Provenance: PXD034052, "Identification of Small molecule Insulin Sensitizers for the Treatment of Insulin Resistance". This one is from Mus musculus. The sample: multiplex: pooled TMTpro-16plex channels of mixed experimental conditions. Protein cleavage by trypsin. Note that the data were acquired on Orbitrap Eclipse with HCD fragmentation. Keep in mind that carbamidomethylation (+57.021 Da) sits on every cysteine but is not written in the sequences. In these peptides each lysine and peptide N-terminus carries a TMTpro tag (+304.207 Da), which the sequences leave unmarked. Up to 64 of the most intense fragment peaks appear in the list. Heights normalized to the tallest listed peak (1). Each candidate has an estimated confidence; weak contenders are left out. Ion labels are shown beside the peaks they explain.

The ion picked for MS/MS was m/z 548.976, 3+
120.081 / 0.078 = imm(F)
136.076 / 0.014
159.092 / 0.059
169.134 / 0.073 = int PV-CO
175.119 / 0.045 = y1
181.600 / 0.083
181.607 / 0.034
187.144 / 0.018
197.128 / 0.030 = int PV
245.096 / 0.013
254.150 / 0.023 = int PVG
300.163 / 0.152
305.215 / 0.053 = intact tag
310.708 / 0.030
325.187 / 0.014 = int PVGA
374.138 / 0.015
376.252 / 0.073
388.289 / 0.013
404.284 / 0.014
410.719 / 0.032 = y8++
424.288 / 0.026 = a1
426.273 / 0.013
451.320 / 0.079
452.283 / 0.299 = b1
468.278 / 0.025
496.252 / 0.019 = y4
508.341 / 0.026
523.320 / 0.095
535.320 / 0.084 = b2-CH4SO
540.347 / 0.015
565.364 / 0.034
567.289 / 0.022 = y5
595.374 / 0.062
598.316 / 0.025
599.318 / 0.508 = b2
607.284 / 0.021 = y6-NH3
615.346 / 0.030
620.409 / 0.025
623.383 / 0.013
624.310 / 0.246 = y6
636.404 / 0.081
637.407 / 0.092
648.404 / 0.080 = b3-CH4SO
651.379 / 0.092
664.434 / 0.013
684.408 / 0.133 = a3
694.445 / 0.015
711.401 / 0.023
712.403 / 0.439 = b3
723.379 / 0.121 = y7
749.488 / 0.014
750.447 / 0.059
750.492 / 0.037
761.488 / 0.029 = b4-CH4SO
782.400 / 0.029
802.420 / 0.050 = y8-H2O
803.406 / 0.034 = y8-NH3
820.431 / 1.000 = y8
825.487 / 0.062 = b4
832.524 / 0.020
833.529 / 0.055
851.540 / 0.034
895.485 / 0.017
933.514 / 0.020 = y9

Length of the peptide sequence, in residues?
It contains 12 residues.

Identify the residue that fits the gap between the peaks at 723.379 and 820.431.
A residue mass of 97.053, that of proline (P), matches the observed gap of 97.052.

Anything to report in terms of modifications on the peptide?
Yes. On the peptide: oxidation on M2.

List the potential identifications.
  FM[Oxidation]ILPVGASSFR | secure

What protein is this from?
Alpha-enolase (Eno1, P17182), residues 168 to 179 (shared; other genes: 1).

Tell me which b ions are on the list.
b1, b2, b3 and b4.